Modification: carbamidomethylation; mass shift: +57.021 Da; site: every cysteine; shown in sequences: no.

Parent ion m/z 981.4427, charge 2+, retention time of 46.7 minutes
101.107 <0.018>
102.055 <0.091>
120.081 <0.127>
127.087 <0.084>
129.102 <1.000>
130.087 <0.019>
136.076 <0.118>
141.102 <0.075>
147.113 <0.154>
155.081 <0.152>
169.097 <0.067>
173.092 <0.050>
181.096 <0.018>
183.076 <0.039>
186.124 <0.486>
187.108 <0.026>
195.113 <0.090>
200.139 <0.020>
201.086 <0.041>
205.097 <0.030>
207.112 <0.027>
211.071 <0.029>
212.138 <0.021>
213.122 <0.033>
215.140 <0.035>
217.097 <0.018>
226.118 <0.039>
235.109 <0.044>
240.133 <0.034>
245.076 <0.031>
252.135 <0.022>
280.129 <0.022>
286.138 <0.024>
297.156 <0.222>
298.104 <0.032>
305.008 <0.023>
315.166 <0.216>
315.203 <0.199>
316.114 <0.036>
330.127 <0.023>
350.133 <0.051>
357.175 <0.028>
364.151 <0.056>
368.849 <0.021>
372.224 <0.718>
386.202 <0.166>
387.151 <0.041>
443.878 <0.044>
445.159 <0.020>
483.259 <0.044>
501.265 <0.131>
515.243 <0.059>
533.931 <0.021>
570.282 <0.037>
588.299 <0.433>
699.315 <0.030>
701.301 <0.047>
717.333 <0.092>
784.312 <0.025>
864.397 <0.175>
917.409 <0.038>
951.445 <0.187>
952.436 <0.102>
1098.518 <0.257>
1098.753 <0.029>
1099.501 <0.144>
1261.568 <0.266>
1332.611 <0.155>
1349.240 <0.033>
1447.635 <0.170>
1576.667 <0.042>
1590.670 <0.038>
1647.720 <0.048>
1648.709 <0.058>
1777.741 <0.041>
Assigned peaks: 147.113 is y1+ +K, 315.203 is y3+ +PA, 372.224 is y4+ +G, 501.265 is y5+ +E, 588.299 is y6+ +S, 717.333 is y7+ +E, 864.397 is y8+ +F, 951.445 is y9+ +S, 1098.518 is y10+ +F, 1261.568 is y11+ +Y, 1332.611 is y12+ +A, 1447.635 is y13+ +D, 1576.667 is y14+ +E, 1647.720 is y15+ +A, 186.124 is b2+ +GK, 315.166 is b3+ +E, 386.202 is b4+ +A, 515.243 is b5+ +E, 701.301 is b7+ +DA, 1590.670 is b14+, 129.102 is y1-H2O+, 130.087 is y1-NH3+, 200.139 is y2-H2O+, 483.259 is y5-H2O+, 570.282 is y6-H2O+, 169.097 is b2-NH3+, 297.156 is b3-H2O+, 127.087 is internal-GP-CO, 155.081 is internal-GP, 173.092 is internal-EA-CO, 183.076 is internal-EA-H2O, 201.086 is internal-EA, 207.112 is internal-AY-CO, 226.118 is internal-GPA, 235.109 is internal-AY, 245.076 is internal-ED, 298.104 is internal-AED-H2O, 316.114 is internal-AED, 330.127 is internal-EAE, 350.133 is internal-DAY, 364.151 is internal-SFE, 387.151 is internal-AEDA, 445.159 is internal-EAED, 101.107 is immonium K, 102.055 is immonium E, 120.081 is immonium F, 136.076 is immonium Y
Peptide: GKEAEDAYFSFESEGPAK, probability 0.99
Modifications: none
Molecular formula: C87H124N20O32
Theoretical neutral mass: 1960.8691 Da
Precursor mass error: +0.9 ppm
Matched intensity: 86%
Protein match: Ig-like domain-containing protein (TPHV1_120073, A0A0B7GQT3)
Location: 173-190
Precursor neutral mass: 1960.871 Da

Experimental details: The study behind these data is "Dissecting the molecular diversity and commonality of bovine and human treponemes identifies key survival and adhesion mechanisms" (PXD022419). Recorded for this sample: material: cell pellet. The peptides result from digestion with trypsin. Spectrometer: Q Exactive.